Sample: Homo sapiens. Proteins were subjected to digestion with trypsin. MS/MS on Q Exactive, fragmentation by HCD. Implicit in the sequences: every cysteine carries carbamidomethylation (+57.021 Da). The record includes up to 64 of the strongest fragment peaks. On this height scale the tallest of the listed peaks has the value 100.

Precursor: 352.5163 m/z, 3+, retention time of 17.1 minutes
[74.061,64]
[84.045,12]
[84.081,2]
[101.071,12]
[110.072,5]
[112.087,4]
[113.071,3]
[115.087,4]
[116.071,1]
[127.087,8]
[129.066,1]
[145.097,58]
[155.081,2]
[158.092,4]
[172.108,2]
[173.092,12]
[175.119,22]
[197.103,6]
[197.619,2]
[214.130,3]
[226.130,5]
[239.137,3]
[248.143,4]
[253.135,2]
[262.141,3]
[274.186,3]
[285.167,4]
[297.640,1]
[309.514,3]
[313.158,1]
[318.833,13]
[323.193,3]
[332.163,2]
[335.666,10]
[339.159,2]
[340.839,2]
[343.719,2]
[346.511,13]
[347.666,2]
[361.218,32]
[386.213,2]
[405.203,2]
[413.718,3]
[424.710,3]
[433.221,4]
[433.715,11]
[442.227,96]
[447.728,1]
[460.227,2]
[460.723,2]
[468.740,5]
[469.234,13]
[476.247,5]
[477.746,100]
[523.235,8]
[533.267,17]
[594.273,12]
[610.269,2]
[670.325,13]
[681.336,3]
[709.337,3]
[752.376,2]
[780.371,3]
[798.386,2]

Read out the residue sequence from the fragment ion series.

For precursor m/z 352.5163 and charge 3+: neutral mass 1054.527 Da.

y series, C-terminal residue first, counted from water plus a proton (19.018):
y1 175.119: +156.101 = R
y2 274.186: +99.067 = V
y3 361.218: +87.032 = S
y4 476.247: +115.029 = D
y5 533.267: +57.020 = G
y6 670.325: +137.058 = H
Delta (MH+ - last y): 385.21 = an unread stretch

b-ion ladder, read starting at the N-terminus, from a single proton (1.007):
b2 173.092: +172.085 = tentatively A + T, order unknown
b4 386.213: +213.121 = tentatively G + R, or N + V, order unknown

That gives (172.085 Da)(213.121 Da)HGDSVR; these steps do not settle the rest.

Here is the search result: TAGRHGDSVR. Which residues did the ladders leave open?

TA accounts for the 172.085 gap (calc. 172.085).
GR accounts for the 213.121 gap (calc. 213.123).
The whole peptide comes to 1054.527 Da, against 1054.527 measured.

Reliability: 0.99
Fragment assignments:
74.061: a1
101.071: internal AG-CO
110.072: H immonium
112.087: R-NH3 immonium
129.066: internal AG
145.097: a2
155.081: b2-H2O
158.092: y1-NH3
172.108: y3-H2O^2
173.092: b2
175.119: y1
214.130: internal GR
253.135: b5-H2O^2
262.141: b5^2
274.186: y2
285.167: internal AGR
318.833: y9^3
335.666: y6^2
339.159: b7-H2O^2
346.511: p-H2O^3
361.218: y3
386.213: b4
405.203: y7-NH3^2
413.718: y7^2
433.221: y8-H2O^2
433.715: y8-NH3^2
442.227: y8^2
468.740: y9-H2O^2
469.234: y9-NH3^2
476.247: y4
477.746: y9^2
533.267: y5
670.325: y6